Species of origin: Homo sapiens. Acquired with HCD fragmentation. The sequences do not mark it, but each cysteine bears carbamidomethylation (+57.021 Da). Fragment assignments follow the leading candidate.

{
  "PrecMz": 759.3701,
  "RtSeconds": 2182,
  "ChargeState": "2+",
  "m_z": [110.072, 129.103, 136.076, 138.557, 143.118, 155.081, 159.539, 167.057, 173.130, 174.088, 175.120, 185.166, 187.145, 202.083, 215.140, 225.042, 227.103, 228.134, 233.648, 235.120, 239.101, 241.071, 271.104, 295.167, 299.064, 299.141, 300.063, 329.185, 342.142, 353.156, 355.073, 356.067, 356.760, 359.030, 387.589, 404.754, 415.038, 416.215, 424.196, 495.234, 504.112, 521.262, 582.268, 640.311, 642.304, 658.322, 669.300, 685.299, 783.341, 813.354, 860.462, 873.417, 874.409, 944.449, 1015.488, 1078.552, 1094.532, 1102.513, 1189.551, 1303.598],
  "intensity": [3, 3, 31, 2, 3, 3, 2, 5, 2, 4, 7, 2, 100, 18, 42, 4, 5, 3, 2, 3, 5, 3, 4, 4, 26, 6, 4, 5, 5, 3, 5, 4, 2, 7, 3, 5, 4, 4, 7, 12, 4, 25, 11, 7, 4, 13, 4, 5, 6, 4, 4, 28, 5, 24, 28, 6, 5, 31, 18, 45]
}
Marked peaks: 110.072 = imm H, 136.076 = imm Y, 174.088 = internal NS-CO, 187.145 = a2, 202.083 = internal NS, 215.140 = b2, 227.103 = internal PE, 228.134 = internal LN, 235.120 = internal HP, 295.167 = y2, 329.185 = b3, 353.156 = internal SQH, 416.215 = b4, 424.196 = internal ASQH, 521.262 = y4, 640.311 = y5-H2O, 658.322 = y5, 685.299 = b13-NH3++, 873.417 = y7, 944.449 = y8, 1015.488 = y9, 1094.532 = b11, 1102.513 = y10, 1189.551 = y11, 1303.598 = y12
Peptide call: TLNSSAASQHPEYL - 99%
Theoretical neutral mass: 1516.7158 Da
Precursor error: +6.5 ppm
Bond coverage: 10 of 13
Protein: Nocturnin (NOCT, Q9UK39)
Species: Homo sapiens
Observed mass: 1516.726 Da